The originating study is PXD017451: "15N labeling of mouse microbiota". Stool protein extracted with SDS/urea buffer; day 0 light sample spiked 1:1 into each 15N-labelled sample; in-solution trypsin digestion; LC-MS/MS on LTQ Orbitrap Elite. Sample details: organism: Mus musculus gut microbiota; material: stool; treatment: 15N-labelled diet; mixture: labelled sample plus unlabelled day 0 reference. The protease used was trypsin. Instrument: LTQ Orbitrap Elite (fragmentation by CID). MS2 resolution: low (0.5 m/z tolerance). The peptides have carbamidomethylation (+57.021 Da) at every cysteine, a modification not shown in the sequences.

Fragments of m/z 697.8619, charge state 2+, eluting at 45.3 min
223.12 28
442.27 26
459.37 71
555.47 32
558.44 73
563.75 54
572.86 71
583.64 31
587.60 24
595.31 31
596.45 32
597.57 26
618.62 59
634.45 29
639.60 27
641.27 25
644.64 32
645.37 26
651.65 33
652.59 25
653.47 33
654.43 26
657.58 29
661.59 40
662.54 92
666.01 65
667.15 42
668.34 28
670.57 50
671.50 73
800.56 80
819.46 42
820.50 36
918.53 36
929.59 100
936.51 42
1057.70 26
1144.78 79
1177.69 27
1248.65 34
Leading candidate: SYSQEDLIQIAK 99%
Mods: none; Monoisotopic mass: 1393.7089 Da; Precursor error: +0.2 ppm; Share of listed intensity explained: 39%; Bond coverage: 7 of 11; Precursor neutral mass: 1393.709 Da
Labelled peaks:
ion	m/z
a_2	223.12
y_4-NH3	442.27
y_4	459.37
y_10 2+	572.86
b_5	595.31
y_11-H2O 2+	645.37
y_7	800.56
b_8-H2O	918.53
y_8	929.59
b_8	936.51
y_9	1057.70
y_10	1144.78
b_10	1177.69
b_11	1248.65